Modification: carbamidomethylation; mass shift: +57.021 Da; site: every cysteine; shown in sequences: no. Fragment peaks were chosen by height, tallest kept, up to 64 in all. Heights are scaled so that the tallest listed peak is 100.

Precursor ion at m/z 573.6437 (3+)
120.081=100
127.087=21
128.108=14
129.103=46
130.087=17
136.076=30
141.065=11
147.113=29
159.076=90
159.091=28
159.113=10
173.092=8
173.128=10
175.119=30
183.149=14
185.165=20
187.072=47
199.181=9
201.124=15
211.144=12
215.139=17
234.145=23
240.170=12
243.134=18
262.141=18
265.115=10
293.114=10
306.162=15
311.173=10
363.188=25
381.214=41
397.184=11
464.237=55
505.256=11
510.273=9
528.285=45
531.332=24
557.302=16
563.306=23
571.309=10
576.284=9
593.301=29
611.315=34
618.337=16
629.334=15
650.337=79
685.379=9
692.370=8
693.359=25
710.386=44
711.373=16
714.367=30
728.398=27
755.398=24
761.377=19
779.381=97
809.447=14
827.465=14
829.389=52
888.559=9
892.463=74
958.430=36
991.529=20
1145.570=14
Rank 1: EK[Carbamyl]NLTVVLESVTTDK, low / [Carbamyl]-EKNLTVVLESVTTDK, very low
The doubt is over which residue is modified.
Measured neutral mass: 1717.909 Da
Peak labels for the leading candidate:
120.081=100 = n/a
127.087=21 = n/a
128.108=14 = n/a
129.103=46 = y1-H2O
130.087=17 = y1-NH3
136.076=30 = n/a
141.065=11 = n/a
147.113=29 = y1
159.076=90 = n/a
159.091=28 = n/a
159.113=10 = n/a
173.092=8 = y3-H2O^2
173.128=10 = internal-TV-CO
175.119=30 = n/a
183.149=14 = n/a
185.165=20 = n/a
187.072=47 = n/a
199.181=9 = n/a
201.124=15 = internal-TV
211.144=12 = n/a
215.139=17 = internal-LT
234.145=23 = n/a
240.170=12 = n/a
243.134=18 = internal-LE
262.141=18 = y2
265.115=10 = n/a
293.114=10 = n/a
306.162=15 = b5-H2O^2
311.173=10 = n/a
363.188=25 = y3
381.214=41 = n/a
397.184=11 = b3-H2O
464.237=55 = y4
505.256=11 = n/a
510.273=9 = b4-H2O
528.285=45 = b4
531.332=24 = n/a
557.302=16 = n/a
563.306=23 = y5
571.309=10 = n/a
576.284=9 = n/a
593.301=29 = n/a
611.315=34 = b5-H2O
618.337=16 = n/a
629.334=15 = b5
650.337=79 = y6
685.379=9 = n/a
692.370=8 = n/a
693.359=25 = n/a
710.386=44 = b6-H2O
711.373=16 = b6-NH3
714.367=30 = n/a
728.398=27 = b6
755.398=24 = n/a
761.377=19 = y7-H2O
779.381=97 = y7
809.447=14 = b7-H2O
827.465=14 = b7
829.389=52 = n/a
888.559=9 = n/a
892.463=74 = y8
958.430=36 = n/a
991.529=20 = y9
1145.570=14 = n/a

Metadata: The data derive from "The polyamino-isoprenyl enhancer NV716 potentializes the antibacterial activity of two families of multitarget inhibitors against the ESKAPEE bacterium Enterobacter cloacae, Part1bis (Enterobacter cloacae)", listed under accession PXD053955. The analysed material came from Enterobacter cloacae. Sample conditions: strain: ATCC 23355; material: cell lysate; extract: streptavidin enrichment of click-labelled proteins. The enzyme used for digestion was trypsin. The peptides were measured on Q Exactive Plus. Fragment peaks have been charge-reduced to 1+ wherever their charge could be determined.